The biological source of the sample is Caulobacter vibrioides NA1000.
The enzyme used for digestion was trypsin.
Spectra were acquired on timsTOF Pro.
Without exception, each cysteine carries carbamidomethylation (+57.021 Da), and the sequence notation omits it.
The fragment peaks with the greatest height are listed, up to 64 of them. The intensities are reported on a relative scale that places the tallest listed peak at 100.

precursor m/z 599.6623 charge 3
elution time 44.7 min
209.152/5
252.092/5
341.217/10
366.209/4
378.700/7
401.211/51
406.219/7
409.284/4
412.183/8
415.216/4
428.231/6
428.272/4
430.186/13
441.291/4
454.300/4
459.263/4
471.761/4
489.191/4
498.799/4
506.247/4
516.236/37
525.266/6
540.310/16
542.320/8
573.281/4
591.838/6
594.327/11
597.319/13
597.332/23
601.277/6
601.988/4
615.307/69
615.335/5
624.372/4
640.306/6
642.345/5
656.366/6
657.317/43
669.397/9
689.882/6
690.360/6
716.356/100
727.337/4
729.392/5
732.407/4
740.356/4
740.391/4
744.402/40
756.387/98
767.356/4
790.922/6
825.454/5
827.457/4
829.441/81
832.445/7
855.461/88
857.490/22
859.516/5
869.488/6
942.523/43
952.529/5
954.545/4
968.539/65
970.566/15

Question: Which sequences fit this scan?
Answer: DADKLNVVLITVDPER (99%)

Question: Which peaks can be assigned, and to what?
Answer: 378.700 (b7²⁺), 401.211 (y3), 406.219 (y7-H2O²⁺), 412.183 (b4-H2O), 415.216 (y7²⁺), 428.231 (b8²⁺), 430.186 (b4), 471.761 (y8²⁺), 516.236 (y4), 525.266 (b5-H2O), 591.838 (b11²⁺), 615.307 (y5), 657.317 (b6), 689.882 (b13-H2O²⁺), 716.356 (y6), 756.387 (b7), 827.457 (a8), 829.441 (y7), 855.461 (b8), 942.523 (y8), 968.539 (b9)

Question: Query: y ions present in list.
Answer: y3, y4, y5, y6, y7 and y8.

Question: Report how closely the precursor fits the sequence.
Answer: The m/z calculates to 599.6633, so the error is -1.6 ppm.

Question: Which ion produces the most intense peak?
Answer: Ion: y6. m/z: 716.356. Corresponds to the last 6 residues (TVDPER), charge 1+.

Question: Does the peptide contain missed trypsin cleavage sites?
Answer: missed=1; after K4.